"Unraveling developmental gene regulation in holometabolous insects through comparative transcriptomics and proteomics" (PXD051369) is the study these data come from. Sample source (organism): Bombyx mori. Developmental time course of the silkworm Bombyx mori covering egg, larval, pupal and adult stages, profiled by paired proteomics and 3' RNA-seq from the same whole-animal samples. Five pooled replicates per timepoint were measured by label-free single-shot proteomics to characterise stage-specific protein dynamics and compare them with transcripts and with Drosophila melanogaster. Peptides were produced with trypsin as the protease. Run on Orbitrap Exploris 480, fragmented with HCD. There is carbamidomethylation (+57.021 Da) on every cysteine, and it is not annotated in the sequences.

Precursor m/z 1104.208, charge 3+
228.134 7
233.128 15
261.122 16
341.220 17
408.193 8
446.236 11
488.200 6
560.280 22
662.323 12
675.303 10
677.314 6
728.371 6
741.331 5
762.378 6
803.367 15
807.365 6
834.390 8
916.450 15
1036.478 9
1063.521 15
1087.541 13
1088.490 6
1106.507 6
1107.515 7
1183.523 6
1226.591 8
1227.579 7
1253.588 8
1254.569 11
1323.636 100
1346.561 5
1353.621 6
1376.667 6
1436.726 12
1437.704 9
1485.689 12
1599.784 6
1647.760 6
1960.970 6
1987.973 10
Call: LVQPEERPSPQDFSTYLPYFLQDNPSSR
Confidence: 90%
Runners-up: none close
Modified residues: none
Calculated mass: 3309.5942 Da
Matched intensity: 70%
Cleavages seen: 13 of 27
Precursor neutral mass: 3309.602 Da
Stretches of unproven order: L1-Q3, P4-D12, S14-T15, P25-R28
What each peak is: 228.13 = internal-VQ, 233.13 = internal-PY-CO, 261.12 = internal-PY, 341.22 = b3, 408.19 = internal-PYF, 446.24 = y4, 560.28 = y5, 662.32 = y11++, 675.30 = y6, 762.38 = b13++, 803.37 = y7, 916.45 = y8, 1063.52 = y9, 1226.59 = y10, 1323.64 = y11, 1376.67 = b12, 1436.73 = y12, 1485.69 = y25++, 1599.78 = y13, 1987.97 = b17